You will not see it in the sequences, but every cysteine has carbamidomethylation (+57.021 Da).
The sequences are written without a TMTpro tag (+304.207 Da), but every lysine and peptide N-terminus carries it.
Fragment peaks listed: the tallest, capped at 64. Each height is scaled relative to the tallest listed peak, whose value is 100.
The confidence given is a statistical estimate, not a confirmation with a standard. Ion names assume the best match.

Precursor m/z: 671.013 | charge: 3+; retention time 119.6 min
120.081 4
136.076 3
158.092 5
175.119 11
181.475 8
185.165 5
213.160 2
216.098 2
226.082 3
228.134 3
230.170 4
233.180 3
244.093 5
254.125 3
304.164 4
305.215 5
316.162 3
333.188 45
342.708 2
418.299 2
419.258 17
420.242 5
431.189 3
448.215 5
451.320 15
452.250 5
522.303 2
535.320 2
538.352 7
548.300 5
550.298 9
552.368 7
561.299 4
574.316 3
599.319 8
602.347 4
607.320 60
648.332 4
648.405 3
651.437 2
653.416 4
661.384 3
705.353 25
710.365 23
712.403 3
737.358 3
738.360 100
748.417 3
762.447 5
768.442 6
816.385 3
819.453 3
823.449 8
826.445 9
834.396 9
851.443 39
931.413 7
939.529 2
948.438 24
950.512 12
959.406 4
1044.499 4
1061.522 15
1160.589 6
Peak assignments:
- 175.119: y(1)+ +R
- 333.188: y(3)+ +GT
- 448.215: y(4)+ +D
- 561.299: y(5)+ +L
- 648.332: y(6)+ +S
- 705.353: y(7)+ +G
- 834.396: y(8)+ +E
- 948.438: y(9)+ +N
- 1061.522: y(10)+ +I
- 1160.589: y(11)+ +V
- 419.258: b(1)+ +N
- 550.298: b(2)+ +M
- 607.320: b(3)+ +G
- 738.360: b(4)+ +M
- 851.443: b(5)+ +I
- 950.512: b(6)+ +V
- 158.092: y(1)-NH3+
- 316.162: y(3)-NH3+
- 431.189: y(4)-NH3+
- 216.098: y(4)-NH3++
- 816.385: y(8)-H2O+
- 931.413: y(9)-NH3+
- 1044.499: y(10)-NH3+
- 522.303: a(2)+
- 710.365: a(4)+
- 823.449: a(5)+
- 185.165: int(IV-CO)
- 213.160: int(IV)
- 226.082: int(NE-H2O)
- 228.134: int(IN)
- 244.093: int(NE)
- 305.215: whole tag
Rank 1: NMGMIVINEGSLDGTR, probability 0.99
Formula: C77[13C]7H144N22[15N]2O28S2
Monoisotopic mass: 2010.0199 Da
Intensity explained: 76%

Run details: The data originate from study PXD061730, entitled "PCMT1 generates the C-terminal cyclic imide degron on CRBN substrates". Organisms in this study: Homo sapiens and Mus musculus. The digestion used trypsin. Instrument: Orbitrap Eclipse, HCD.